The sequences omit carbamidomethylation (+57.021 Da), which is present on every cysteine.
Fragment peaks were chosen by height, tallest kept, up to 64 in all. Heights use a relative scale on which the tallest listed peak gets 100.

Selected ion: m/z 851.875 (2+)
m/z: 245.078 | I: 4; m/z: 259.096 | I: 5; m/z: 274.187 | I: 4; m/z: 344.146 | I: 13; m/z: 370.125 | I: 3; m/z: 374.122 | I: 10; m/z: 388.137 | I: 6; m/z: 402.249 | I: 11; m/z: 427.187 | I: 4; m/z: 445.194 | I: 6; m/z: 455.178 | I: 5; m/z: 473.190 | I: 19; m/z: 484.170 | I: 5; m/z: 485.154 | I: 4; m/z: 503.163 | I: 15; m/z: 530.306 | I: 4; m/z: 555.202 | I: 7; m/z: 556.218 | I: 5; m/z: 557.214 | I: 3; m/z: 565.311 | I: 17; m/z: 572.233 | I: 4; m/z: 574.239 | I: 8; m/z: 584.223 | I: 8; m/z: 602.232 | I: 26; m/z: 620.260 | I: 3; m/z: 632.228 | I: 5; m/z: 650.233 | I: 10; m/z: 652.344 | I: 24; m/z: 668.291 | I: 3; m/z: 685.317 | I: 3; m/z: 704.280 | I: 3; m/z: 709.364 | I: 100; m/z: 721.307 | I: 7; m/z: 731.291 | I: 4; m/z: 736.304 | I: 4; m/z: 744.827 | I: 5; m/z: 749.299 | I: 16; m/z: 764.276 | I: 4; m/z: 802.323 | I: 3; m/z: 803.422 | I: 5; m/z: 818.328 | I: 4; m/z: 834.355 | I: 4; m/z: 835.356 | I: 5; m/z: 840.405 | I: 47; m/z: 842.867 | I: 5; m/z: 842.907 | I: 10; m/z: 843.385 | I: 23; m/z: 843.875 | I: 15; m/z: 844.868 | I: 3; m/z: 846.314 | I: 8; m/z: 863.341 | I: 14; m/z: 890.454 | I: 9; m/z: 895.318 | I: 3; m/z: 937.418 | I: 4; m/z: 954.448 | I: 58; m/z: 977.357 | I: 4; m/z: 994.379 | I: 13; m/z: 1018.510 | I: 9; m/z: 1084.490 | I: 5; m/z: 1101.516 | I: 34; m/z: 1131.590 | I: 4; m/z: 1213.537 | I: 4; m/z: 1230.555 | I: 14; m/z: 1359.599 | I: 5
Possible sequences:
  VDEEEFNMGSYQVR - high
PTMs: none; Monoisotopic mass: 1701.7305 Da; Explained intensity: 75%; Cleavages seen: 11 of 13; Protein: Uncharacterized protein (EDS130_LOCUS15227, A0A814HBC1); Position in protein: 56-69; Neutral mass: 1701.735 Da
Ion assignments: 709.364 -> y6+, 954.448 -> y8+, 840.405 -> y7+, 1101.516 -> y9+, 602.232 -> b5+, 652.344 -> y5+, 473.190 -> b4+, 565.311 -> y4+, 749.299 -> b6+, 503.163 -> int(DEEE), 1230.555 -> y10+, 863.341 -> b7+, 344.146 -> b3+, 994.379 -> b8+, 402.249 -> y3+, 374.122 -> int(DEE), 846.314 -> b7-NH3+, 574.239 -> a5+, 584.223 -> b5-H2O+, 721.307 -> a6+, 445.194 -> a4+, 388.137 -> int(EEE), 455.178 -> b4-H2O+, 1359.599 -> y11+, 744.827 -> y12++, 842.867 -> parent-H2O++, 1084.490 -> y9-NH3+, 731.291 -> b6-H2O+, 977.357 -> b8-NH3+, 937.418 -> y8-NH3+, 274.187 -> y2+, 1213.537 -> y10-NH3+, 245.078 -> int(DE), 370.125 -> int(EEE-H2O)

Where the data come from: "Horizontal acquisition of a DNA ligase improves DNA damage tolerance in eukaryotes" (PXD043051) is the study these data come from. Material from Adineta vaga was analysed. The sample: material: whole animal soluble protein extract. Proteolysis: trypsin. Spectrometer: timsTOF Pro.